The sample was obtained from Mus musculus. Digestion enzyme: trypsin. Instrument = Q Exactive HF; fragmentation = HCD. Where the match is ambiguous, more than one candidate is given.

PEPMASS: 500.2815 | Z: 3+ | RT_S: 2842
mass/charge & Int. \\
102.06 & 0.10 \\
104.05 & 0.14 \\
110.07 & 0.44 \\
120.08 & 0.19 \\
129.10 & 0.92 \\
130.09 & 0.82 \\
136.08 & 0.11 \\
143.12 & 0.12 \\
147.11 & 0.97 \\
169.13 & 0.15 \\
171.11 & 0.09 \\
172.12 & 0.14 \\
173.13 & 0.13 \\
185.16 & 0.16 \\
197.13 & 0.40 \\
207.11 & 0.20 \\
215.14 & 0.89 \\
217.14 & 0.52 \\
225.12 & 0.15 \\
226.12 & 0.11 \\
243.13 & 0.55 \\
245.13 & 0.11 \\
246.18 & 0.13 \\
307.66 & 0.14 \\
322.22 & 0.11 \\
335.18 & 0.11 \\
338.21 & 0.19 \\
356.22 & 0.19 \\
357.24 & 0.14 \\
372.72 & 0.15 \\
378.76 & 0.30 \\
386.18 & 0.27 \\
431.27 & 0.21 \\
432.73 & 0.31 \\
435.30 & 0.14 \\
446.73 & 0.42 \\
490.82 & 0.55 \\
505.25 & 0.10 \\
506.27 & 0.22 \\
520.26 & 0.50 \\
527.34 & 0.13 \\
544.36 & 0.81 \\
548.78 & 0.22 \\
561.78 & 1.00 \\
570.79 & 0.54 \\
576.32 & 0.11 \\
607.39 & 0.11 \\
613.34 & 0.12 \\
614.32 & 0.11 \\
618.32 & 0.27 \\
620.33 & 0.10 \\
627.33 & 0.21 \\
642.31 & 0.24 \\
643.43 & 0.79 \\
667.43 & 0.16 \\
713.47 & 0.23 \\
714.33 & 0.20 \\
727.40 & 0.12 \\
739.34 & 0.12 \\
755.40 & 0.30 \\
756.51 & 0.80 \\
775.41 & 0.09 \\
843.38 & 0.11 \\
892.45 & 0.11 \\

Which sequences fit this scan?
SFNRHLHFTLVK
Probability correct: 99%

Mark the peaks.
147.11	y(1)
246.18	y(2)
607.39	y(5)
372.72	y(6)^2+
505.25	b(4)
642.31	b(5)
755.40	b(6)
892.45	b(7)
446.73	b(7)^2+
570.79	b(9)^2+
627.33	b(10)^2+
129.10	y(1)-18
130.09	y(1)-17
561.78	b(9)-18^2+
618.32	b(10)-18^2+
207.11	a(2)
614.32	a(5)
727.40	a(6)
110.07	immonium H
120.08	immonium F